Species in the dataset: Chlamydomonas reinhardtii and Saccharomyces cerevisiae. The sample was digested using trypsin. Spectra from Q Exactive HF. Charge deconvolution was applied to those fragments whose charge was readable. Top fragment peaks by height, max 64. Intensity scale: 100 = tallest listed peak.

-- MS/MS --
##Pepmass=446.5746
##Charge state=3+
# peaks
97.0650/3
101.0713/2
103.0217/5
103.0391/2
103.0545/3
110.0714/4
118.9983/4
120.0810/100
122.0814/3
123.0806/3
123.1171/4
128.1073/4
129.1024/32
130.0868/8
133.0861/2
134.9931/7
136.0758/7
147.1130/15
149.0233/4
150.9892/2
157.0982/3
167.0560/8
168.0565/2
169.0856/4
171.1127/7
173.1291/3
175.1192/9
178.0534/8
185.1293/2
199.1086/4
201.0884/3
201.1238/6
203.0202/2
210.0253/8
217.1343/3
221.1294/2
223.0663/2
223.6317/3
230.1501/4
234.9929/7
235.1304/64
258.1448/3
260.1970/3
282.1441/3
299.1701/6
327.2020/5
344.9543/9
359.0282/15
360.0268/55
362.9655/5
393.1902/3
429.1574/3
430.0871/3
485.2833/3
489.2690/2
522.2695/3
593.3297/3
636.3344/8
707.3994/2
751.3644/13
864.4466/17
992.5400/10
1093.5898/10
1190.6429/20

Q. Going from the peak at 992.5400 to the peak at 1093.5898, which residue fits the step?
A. Here the gap is 101.0498, a match for threonine (T) with its residue mass of 101.0477.

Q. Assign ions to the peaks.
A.
147.1130 → y1 +K
260.1970 → y2 +I
489.2690 → y4 +DN
636.3344 → y5 +F
751.3644 → y6 +D
864.4466 → y7 +I
992.5400 → y8 +K
1093.5898 → y9 +T
1190.6429 → y10 +P
129.1024 → y1-H2O
130.0868 → y1-NH3
217.1343 → a2
327.2020 → int(PTK)
120.0810 → immonium F

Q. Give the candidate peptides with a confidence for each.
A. FPTKIDFDNIK
P(correct): 99%